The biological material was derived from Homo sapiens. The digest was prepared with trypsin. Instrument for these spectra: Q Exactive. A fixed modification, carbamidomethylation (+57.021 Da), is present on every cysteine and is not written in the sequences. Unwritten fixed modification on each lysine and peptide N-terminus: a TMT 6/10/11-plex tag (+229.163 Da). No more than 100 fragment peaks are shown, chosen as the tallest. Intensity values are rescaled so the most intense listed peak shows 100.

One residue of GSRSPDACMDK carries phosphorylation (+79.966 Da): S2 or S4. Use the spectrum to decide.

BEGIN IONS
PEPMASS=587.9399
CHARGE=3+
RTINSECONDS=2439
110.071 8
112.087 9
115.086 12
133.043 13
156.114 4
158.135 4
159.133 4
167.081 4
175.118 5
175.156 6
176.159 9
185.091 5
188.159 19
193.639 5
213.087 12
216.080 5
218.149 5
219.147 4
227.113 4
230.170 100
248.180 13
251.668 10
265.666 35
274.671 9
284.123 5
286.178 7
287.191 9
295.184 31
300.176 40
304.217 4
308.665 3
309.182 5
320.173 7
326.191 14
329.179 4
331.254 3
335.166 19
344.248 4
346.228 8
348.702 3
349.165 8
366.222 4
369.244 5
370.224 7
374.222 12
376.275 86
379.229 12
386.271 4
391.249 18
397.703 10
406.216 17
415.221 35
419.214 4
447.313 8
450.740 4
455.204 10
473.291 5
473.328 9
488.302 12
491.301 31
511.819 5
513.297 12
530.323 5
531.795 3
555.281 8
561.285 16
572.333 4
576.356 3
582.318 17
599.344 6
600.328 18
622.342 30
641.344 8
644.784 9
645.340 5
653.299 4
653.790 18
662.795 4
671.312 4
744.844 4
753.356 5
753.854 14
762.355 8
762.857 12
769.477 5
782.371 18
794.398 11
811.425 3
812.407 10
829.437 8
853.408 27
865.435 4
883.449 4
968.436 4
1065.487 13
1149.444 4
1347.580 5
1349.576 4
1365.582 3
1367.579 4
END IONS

Modified at S4: GSRS[Phospho]PDACMDK. The modification must be on S4, not on S2, to fit b3 2+ at 265.666, b2 at 374.222 and b3 at 530.323.

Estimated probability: 0.99
Labelled peaks: 112.087 [imm(R-NH3)] | 133.043 [imm(C(cam))] | 230.170 [intact tag] | 265.666 [b3 2+] | 284.123 [internal PDA] | 287.191 [b1] | 300.176 [b4-H3PO4 2+] | 346.228 [a2] | 348.702 [b5-H3PO4 2+] | 349.165 [b4 2+] | 374.222 [b2] | 376.275 [y1] | 406.216 [b6-H3PO4 2+] | 455.204 [b6 2+] | 473.291 [y2-H2O] | 491.301 [y2] | 513.297 [b3-NH3] | 530.323 [b3] | 555.281 [precursor-H3PO4 3+] | 599.344 [b4-H3PO4] | 622.342 [y3] | 644.784 [b10-H3PO4 2+] | 782.371 [y4] | 811.425 [b6-H3PO4] | 853.408 [y5] | 968.436 [y6] | 1065.487 [y7]